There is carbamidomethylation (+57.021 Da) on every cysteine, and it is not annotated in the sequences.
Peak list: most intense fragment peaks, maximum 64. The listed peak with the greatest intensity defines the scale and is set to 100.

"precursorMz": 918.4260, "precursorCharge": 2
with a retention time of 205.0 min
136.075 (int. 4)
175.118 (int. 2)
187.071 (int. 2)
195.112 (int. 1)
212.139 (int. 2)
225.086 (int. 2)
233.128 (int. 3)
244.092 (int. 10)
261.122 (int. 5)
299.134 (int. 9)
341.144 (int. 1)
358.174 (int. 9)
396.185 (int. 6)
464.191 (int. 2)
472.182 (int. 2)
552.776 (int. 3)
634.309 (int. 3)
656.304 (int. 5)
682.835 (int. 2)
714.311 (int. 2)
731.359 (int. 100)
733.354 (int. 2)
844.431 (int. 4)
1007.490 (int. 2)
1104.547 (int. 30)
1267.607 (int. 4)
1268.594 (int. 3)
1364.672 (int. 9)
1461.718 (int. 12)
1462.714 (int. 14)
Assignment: GEGMPPYPYLPGICER 99%
PTMs: only the fixed ones
Formula: C82H122N20O24S2
Precursor error: -0.4 ppm
Backbone bonds with an ion: 10 of 15
Species: Homo sapiens
Observed mass: 1834.837 Da
Stretches of unproven order: G1-E2, L10-I13, C14-E15
Peak annotations:
175.118,y1
464.191,y3
844.431,y7
1007.490,y8
1104.547,y9
552.776,y9^2+
1267.607,y10
1364.672,y11
682.835,y11^2+
1461.718,y12
187.071,b2
244.092,b3
472.182,b5
195.112,int PP
233.128,int PY-28
261.122,int PY
358.174,int PPY
136.075,imm(Y)
1462.714,y12 M+1

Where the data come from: Organism(s): Homo sapiens. Conditions of this sample: strain: K562; treatment: none (nuclear proteome); extract: nuclear extract, FASP digest; method: label-free, SAX fractionation; fraction: SAX pH 8. For digestion, trypsin was used. Fragmentation technique: HCD.